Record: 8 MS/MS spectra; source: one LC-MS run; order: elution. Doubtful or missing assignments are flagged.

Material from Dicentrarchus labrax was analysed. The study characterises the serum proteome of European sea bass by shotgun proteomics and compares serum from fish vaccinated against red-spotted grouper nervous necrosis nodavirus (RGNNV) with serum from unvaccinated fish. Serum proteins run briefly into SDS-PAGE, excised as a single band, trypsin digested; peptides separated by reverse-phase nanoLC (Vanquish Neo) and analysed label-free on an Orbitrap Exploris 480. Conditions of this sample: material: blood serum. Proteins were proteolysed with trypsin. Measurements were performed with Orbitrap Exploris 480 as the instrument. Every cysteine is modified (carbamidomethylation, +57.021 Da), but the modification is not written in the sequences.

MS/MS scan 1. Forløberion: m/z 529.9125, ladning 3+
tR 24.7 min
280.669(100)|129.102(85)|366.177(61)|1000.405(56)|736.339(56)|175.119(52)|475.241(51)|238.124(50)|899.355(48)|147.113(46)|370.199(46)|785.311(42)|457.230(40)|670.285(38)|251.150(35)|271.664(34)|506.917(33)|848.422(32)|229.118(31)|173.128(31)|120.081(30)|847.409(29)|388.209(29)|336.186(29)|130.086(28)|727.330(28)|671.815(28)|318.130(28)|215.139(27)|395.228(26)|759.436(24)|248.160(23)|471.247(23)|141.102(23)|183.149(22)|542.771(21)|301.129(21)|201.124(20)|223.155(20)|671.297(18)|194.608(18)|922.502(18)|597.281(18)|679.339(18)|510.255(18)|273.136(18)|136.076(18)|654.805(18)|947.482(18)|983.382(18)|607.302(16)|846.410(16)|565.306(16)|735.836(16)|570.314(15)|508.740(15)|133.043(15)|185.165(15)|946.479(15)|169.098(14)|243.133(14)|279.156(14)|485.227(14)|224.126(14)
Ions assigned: 147.11: y1 +K, 248.16: y2 +T, 395.23: y3 +F, 510.26: y4 +D, 670.29: y5 +C, 785.31: y6 +D, 899.36: y7 +N, 1000.41: y8 +T, 251.15: b2 +HI, 388.21: b3 +H, 194.61: b3++, 475.24: b4 +S, 238.12: b4++, 129.10: y1-H2O, 130.09: y1-NH3, 983.38: y8-NH3, 370.20: b3-H2O, 457.23: b4-H2O, 229.12: b4-H2O++, 570.31: b5-H2O, 336.19: b6-H2O++, 223.16: a2, 120.08: imm F, 133.04: imm C(cam)
Proposed sequence: HIHSITNDCDFTK, confident
Modified residues: only the fixed ones
Mass error: +0.6 ppm
Matched intensity: 45%
Cleavages seen: 11 of 12
Measured neutral mass: 1586.716 Da
Stretches of unproven order: H1-I2

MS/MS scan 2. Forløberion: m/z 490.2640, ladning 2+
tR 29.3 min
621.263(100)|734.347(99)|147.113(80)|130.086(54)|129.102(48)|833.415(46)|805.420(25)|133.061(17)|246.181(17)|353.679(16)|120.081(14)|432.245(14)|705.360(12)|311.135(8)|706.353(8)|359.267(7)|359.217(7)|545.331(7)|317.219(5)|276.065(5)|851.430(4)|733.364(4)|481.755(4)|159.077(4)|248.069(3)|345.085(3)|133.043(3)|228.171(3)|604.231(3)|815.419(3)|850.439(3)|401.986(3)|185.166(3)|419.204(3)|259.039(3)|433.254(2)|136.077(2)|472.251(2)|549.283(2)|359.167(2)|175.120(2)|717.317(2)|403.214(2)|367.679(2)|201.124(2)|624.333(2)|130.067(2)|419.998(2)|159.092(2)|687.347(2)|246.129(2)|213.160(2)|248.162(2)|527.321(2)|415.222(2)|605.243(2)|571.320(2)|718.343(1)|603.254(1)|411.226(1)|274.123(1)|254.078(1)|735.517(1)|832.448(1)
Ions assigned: 147.11: y1 +K, 246.18: y2 +V, 359.27: y3 +I, 359.22: y6++ +RSD, 832.45: y7 +D, 419.20: b3 +FDR, 621.26: b5 +SD, 311.14: b5++, 734.35: b6 +I, 367.68: b6++, 833.42: b7 +V, 129.10: y1-H2O, 130.09: y1-NH3, 228.17: y2-H2O, 603.25: b5-H2O, 604.23: b5-NH3, 717.32: b6-NH3, 359.17: b6-NH3++, 706.35: a6, 805.42: a7, 481.76: parent-NH3++, 185.17: int IV-CO, 213.16: int IV, 415.22: int SDIV, 472.25: int RSDI, 120.08: imm F
Proposed sequence: FDRSDIVK, confident
Modified residues: none
Mass error: +0.0 ppm
Matched intensity: 79%
Cleavages seen: 6 of 7
Measured neutral mass: 978.513 Da
Stretches of unproven order: S4-D5

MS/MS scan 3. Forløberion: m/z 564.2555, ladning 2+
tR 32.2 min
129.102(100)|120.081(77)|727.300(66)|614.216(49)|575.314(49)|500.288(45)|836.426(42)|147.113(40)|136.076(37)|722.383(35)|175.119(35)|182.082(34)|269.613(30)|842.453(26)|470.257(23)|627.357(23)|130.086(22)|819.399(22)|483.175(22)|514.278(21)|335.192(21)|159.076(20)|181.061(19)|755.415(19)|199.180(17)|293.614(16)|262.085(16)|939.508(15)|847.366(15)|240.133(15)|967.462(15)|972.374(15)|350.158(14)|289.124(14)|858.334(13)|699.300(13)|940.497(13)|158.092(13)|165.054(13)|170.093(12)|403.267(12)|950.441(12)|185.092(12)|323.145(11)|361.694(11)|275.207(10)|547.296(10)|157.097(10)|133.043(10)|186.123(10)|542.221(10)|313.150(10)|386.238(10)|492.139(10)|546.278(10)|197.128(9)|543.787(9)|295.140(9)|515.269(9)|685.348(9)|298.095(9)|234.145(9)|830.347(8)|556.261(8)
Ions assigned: 182.08: y1 +Y, 262.09: b2 +NM[Oxidation], 492.14: b4 +DD, 847.37: b7 +IKN, 830.35: b7-NH3, 136.08: imm Y
Proposed sequence: NM[Oxidation]DDIKNVY, tentative
Measured neutral mass: 1126.496 Da

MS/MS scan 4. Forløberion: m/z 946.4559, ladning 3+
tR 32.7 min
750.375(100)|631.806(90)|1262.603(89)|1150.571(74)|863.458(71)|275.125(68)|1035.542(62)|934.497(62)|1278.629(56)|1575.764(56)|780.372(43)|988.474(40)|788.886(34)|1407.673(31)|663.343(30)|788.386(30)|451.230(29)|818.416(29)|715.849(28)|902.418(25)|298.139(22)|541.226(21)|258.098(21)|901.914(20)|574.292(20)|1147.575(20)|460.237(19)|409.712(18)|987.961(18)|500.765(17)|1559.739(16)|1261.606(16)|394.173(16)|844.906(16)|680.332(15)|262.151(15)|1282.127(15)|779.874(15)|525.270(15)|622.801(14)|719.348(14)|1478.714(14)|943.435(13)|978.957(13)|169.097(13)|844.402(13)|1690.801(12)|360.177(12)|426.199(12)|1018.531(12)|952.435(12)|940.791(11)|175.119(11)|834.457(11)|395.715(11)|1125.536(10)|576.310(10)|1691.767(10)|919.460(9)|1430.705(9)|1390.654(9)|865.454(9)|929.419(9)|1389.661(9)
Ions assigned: 175.12: y1 +R, 262.15: y2 +S, 576.31: y5 +NSI, 663.34: y6 +S, 750.38: y7 +S, 863.46: y8 +L, 934.50: y9 +A, 1035.54: y10 +T, 1150.57: y11 +D, 1278.63: y12 +Q, 1407.67: y13 +E, 1478.71: y14 +A, 1575.76: y15 +P, 788.39: y15++, 1690.80: y16 +D, 1282.13: y24++, 275.13: b2 +HH, 525.27: b4 +HI, 719.35: b6 +GH, 360.18: b6++, 818.42: b7 +V, 409.71: b7++, 919.46: b8 +T, 460.24: b8++, 1018.53: b9 +V, 1147.58: b10 +E, 574.29: b10++, 1262.60: b11 +D, 631.81: b11++, 680.33: b12++ +P, 1430.71: b13 +A, 715.85: b13++, 1559.74: b14 +E, 780.37: b14++, 844.40: b15++ +Q, 901.91: b16++ +D, 952.44: b17++ +T, 987.96: b18++ +A, 1261.61: y12-NH3, 1389.66: y13-H2O, 1390.65: y13-NH3, 779.87: y15-NH3++, 394.17: b3-H2O, 451.23: b8-H2O++, 500.77: b9-H2O++, 622.80: b11-H2O++, 943.44: b17-H2O++, 978.96: b18-H2O++, 940.79: parent-NH3+++, 169.10: int PA, 298.14: int PAE, 426.20: int PAEQ, 541.23: int PAEQD, 788.89: y15++ iso1, 844.91: b15++ iso1, 902.42: b16++ iso1
Proposed sequence: HHHIGHVTVEDPAEQDTALSSNSISR, confident
Modified residues: none
Mass error: -1.0 ppm
Matched intensity: 93%
Cleavages seen: 20 of 25
Measured neutral mass: 2836.346 Da
Stretches of unproven order: H3-I4, G5-H6, N22-I24

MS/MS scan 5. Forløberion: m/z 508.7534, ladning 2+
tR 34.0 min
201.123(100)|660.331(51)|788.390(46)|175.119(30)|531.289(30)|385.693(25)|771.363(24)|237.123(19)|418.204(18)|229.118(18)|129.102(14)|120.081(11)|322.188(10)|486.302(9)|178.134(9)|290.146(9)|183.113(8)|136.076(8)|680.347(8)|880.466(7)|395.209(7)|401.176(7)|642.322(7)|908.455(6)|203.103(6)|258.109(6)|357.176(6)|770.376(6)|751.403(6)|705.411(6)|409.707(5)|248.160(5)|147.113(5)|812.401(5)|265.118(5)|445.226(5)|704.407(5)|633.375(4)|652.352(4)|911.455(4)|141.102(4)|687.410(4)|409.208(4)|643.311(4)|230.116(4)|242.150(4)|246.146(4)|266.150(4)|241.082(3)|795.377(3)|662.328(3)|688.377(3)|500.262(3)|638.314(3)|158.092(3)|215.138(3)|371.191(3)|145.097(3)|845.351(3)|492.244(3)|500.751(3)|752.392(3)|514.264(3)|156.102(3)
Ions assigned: 175.12: y1 +R, 290.15: y2 +D, 418.20: y3 +Q, 531.29: y4 +L, 266.15: y4++, 660.33: y5 +E, 788.39: y6 +Q, 229.12: b2 +DL, 357.18: b3 +Q, 158.09: y1-NH3, 401.18: y3-NH3, 514.26: y4-NH3, 642.32: y5-H2O, 770.38: y6-H2O, 771.36: y6-NH3, 385.69: y6-H2O++, 201.12: a2, 242.15: int LQ, 258.11: int QE, 371.19: int LQE
Proposed sequence: DLQELQDR, confident
Modified residues: none
Mass error: -1.2 ppm
Matched intensity: 62%
Cleavages seen: 6 of 7
Measured neutral mass: 1015.492 Da
Stretches of unproven order: D1-L2

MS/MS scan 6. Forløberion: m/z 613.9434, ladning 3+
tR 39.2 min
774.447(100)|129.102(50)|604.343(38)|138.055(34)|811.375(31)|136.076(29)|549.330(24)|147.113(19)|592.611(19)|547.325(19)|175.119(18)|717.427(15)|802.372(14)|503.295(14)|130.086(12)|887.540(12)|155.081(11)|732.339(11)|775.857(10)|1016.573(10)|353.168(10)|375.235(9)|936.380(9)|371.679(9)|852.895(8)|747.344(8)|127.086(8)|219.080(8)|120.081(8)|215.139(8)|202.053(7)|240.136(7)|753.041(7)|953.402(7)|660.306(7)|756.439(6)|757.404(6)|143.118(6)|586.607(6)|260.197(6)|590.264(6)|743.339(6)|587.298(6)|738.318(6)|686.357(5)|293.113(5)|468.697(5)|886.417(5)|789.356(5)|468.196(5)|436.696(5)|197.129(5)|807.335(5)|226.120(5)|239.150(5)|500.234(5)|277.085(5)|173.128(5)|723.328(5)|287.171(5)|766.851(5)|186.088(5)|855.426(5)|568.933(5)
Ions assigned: 147.11: y1 +K, 260.20: y2 +L, 732.34: y11++, 775.86: y12++ +S, 811.38: y13++ +A, 590.26: y14+++ +M[Oxidation], 219.08: b2 +AM[Oxidation], 129.10: y1-H2O, 130.09: y1-NH3, 723.33: y11-H2O++, 766.85: y12-H2O++, 802.37: y13-H2O++, 155.08: b2-CH4SO, 226.12: b3-CH4SO, 592.61: parent-CH4SO+++, 136.08: imm Y
Proposed sequence: AM[Oxidation]ASPYVEEYKEQLK with a calcium ion in place of two protons (+37.947 Da); the site is not settled, tentative
Measured neutral mass: 1838.808 Da

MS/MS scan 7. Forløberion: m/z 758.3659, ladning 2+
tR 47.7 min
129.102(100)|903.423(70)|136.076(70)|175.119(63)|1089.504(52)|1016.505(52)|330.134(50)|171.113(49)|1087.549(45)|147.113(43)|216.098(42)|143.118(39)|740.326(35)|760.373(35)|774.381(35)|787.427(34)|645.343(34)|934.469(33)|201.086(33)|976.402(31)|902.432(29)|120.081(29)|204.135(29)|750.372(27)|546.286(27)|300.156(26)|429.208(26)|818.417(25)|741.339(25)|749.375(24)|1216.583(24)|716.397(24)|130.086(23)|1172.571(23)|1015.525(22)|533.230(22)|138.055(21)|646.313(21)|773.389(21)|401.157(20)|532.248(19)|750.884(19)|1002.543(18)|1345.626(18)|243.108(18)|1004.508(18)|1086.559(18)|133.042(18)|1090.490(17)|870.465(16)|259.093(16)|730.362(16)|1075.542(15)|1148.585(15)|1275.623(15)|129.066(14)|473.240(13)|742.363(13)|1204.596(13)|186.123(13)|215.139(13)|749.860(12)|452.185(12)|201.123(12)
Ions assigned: 175.12: y1 +R, 533.23: y4 +NQ[Deamidated]D, 646.31: y5 +I, 774.38: y6 +Q, 903.42: y7 +E, 1016.51: y8 +L, 1087.55: y9 +A, 1216.58: y10 +E, 1345.63: y11 +E, 171.11: b2 +VA, 300.16: b3 +E, 742.36: b7, 143.12: a2, 749.38: parent-H2O++, 749.86: parent-NH3++
Proposed sequence: VAEEALEQINQ[Deamidated]DR, doubtful / VAEEALEQIN[Deamidated]QDR, doubtful / VAEEALEQ[Deamidated]INQDR, doubtful
Positional isomers that this scan does not fully resolve.
Measured neutral mass: 1514.717 Da

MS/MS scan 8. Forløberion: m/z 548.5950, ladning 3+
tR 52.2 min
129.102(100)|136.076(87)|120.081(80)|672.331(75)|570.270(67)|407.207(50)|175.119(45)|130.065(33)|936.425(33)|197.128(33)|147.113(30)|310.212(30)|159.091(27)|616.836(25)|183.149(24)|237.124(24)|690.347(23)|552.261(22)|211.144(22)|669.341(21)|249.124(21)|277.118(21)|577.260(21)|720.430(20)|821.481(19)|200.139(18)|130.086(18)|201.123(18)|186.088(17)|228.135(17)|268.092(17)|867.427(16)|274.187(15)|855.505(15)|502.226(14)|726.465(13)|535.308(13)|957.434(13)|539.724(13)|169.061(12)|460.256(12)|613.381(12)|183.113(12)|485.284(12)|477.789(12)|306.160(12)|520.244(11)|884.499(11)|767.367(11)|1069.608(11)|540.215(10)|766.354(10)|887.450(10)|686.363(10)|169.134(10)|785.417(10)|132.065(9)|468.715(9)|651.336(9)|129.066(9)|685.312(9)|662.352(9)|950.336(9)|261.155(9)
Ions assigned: none
Proposed sequence: no peptide assigned
Measured neutral mass: 1642.763 Da